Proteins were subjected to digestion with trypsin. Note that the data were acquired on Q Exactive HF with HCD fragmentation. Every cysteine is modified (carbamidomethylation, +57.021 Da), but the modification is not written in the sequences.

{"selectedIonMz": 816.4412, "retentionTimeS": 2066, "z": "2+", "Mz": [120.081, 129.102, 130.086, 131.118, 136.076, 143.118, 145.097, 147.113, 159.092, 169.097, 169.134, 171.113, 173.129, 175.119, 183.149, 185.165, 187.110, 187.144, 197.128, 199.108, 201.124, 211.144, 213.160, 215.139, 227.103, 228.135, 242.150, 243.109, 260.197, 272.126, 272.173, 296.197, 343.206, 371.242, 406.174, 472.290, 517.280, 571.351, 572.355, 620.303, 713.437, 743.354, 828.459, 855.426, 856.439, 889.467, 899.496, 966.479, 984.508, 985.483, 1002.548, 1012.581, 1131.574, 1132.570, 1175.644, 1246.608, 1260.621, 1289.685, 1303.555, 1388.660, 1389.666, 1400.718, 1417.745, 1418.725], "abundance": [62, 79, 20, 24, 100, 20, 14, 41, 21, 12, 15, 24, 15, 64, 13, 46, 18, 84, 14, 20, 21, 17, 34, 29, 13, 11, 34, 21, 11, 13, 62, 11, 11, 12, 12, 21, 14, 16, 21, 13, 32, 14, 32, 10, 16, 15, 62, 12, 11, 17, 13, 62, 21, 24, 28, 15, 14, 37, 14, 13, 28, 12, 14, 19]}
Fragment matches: 175.119 -> y1 | 272.173 -> y2 | 371.242 -> y3 | 472.290 -> y4 | 713.437 -> y6 | 828.459 -> y7 | 899.496 -> y8 | 1012.581 -> y9 | 1175.644 -> y10 | 1289.685 -> y11 | 1417.745 -> y12 | 215.139 -> b2 | 620.303 -> b5 | 1400.718 -> y12-NH3 | 197.128 -> b2-H2O | 187.144 -> a2 | 173.129 -> internal TV-CO | 201.124 -> internal TV | 242.150 -> internal IQ | 243.109 -> internal QN | 406.174 -> internal QNY | 136.076 -> imm. Y
Top candidate: TIQNYLADQITVPR
Conf.: confident
Modifications: none
Monoisotopic mass: 1630.8679 Da
Precursor error: -0.0 ppm
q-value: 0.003
Precursor neutral mass: 1630.868 Da